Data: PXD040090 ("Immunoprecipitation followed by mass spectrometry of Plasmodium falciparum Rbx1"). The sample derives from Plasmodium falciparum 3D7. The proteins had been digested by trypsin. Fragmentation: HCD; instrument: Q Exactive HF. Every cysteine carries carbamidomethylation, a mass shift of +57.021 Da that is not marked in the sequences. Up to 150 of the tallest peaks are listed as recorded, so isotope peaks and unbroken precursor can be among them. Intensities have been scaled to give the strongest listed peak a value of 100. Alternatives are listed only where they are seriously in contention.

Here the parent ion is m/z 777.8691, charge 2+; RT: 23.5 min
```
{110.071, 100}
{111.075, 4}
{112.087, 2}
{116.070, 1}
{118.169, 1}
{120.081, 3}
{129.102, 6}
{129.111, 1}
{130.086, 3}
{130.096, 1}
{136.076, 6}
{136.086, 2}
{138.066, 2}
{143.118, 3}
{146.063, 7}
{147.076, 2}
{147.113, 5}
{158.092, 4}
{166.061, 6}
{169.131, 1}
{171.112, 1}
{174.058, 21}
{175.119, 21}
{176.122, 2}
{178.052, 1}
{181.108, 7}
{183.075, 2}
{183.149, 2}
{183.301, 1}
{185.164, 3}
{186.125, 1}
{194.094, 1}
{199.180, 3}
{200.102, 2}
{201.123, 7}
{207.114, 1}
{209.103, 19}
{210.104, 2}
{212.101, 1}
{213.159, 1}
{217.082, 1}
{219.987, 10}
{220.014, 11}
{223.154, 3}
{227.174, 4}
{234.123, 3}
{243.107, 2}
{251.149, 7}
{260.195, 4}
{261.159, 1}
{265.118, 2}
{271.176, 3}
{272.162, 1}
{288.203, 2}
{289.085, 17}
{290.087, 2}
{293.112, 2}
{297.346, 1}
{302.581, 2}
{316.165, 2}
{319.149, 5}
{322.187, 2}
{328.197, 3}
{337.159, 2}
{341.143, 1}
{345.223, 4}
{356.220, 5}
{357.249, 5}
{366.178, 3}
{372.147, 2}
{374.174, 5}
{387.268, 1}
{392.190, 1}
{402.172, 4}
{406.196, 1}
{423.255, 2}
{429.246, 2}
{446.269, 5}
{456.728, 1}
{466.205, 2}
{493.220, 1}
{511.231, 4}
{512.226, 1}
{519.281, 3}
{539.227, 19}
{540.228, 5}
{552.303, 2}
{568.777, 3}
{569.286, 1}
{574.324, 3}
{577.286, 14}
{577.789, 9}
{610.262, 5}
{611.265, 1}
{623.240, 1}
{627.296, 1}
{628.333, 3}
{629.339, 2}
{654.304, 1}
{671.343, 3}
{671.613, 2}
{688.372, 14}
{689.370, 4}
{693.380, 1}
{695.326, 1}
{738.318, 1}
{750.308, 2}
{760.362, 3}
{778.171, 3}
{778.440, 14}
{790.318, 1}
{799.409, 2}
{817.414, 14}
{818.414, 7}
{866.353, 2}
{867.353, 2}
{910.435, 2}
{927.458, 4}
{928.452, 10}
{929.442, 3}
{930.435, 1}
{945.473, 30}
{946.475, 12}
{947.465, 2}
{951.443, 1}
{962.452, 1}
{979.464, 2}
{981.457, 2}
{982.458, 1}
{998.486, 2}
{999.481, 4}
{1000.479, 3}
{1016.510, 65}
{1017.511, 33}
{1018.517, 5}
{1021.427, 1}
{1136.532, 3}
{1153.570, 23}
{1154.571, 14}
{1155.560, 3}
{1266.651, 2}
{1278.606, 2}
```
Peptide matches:
1. (+42.01)-MDIHAQENQTGIR, 99%
PTMs: acetylation on the N-terminus
Molecular formula: C63H103N21O23S
Calculated monoisotopic mass: 1553.7256 Da
From protein: Protein transport protein SEC23 (pfsec23, Q8IB60)
Residues: 1-13
Organism: Plasmodium falciparum
Peak identities: H immonium at 110.071, y9 at 1016.510, y9 isotope at 1017.511, y8 at 945.473, y10 at 1153.570, b1 at 174.058, y1 at 175.119, internal HA at 209.103, b4 at 539.227, b2 at 289.085, y10^2 at 577.286, y7 at 817.414, y10 isotope at 1154.571, y6 at 688.372, y8 isotope at 946.475, y8-NH3 at 928.452, y10^2 isotope at 577.789, a1 at 146.063, internal IH at 251.149, internal HA-CO at 181.108, y7 isotope at 818.414, y4 at 446.269, y9 2nd isotope at 1018.517, a3 at 374.174, b5 at 610.262, b4 isotope at 540.228, y9-NH3 at 999.481, H immonium isotope at 111.075, y3 at 345.223, y1-NH3 at 158.092, y6 isotope at 689.370, y8-H2O at 927.458, b3 at 402.172, a4 at 511.231, y10-NH3 at 1136.532, y5 at 574.324, y10-NH3^2 at 568.777, y6-NH3 at 671.343, y9-NH3 isotope at 1000.479, y2-NH3 at 271.176, internal IH-CO at 223.154, internal GI-CO at 143.118, internal DIH at 366.178, y3-NH3 at 328.197, internal IHA at 322.187, internal HAQ at 337.159, internal HAQE at 466.205, y4-NH3 at 429.246, internal NQ at 243.107, y1 isotope at 176.122, R-NH3 immonium at 112.087, y2 at 288.203, internal AQ at 200.102, y7-H2O at 799.409, b2 isotope at 290.087, internal HA isotope at 210.104, y11 at 1266.651, b5 isotope at 611.265, b6 at 738.318, internal TGI at 272.162, internal GI at 171.112